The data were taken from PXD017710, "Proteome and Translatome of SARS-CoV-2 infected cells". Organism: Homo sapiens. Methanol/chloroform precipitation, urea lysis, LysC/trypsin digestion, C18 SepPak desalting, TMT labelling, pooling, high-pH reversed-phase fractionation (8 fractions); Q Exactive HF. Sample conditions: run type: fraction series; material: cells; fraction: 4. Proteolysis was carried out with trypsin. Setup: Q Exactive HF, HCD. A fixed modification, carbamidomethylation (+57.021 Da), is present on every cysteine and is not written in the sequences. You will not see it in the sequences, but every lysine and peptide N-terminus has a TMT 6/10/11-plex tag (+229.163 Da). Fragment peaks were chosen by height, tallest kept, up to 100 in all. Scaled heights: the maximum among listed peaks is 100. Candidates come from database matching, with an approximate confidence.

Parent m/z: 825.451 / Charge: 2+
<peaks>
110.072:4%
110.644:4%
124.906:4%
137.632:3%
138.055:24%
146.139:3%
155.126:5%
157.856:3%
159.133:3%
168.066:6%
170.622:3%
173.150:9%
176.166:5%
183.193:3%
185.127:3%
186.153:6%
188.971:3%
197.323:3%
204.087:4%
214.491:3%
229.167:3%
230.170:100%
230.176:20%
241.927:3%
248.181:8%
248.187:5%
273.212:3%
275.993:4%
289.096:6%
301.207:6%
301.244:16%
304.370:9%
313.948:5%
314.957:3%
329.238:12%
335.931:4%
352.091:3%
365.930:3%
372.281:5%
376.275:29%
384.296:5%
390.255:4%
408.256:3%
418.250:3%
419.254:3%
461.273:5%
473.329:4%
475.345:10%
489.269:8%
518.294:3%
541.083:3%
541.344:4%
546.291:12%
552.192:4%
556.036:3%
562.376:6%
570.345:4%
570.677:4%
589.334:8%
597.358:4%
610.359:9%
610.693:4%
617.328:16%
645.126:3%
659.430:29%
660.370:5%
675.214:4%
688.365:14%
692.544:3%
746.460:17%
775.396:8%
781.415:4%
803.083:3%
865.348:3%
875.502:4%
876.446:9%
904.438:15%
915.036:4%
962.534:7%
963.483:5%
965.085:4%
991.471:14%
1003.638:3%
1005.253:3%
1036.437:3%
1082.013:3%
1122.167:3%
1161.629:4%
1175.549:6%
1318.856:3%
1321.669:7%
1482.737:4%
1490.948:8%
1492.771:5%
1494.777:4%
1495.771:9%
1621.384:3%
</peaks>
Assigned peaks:
376.275 y1 +K
475.345 y2 +V
562.376 y3 +S
659.430 y4 +P
746.460 y5 +S
875.502 y6 +E
962.534 y7 +S
1161.629 y10 +GAA
1321.669 y11 +C
329.238 b1 +V
489.269 b2 +C
546.291 b3 +G
617.328 b4 +A
688.365 b5 +A
775.396 b6 +S
904.438 b7 +E
991.471 b8 +S
1175.549 b10 +PS
301.244 a1
461.273 a2
518.294 a3
589.334 a4
660.370 a5
876.446 a7
963.483 a8
289.096 int CGA
230.170 intact tag
Suggested sequence: VCGAASESPSVK - 99%
PTMs: only the fixed ones
Elemental formula: C64[13C]8H122N16[15N]2O23S
Theoretical neutral mass: 1648.8860 Da
Bond coverage: 11 of 11
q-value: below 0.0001
Protein's organism: Homo sapiens
Observed mass: 1648.887 Da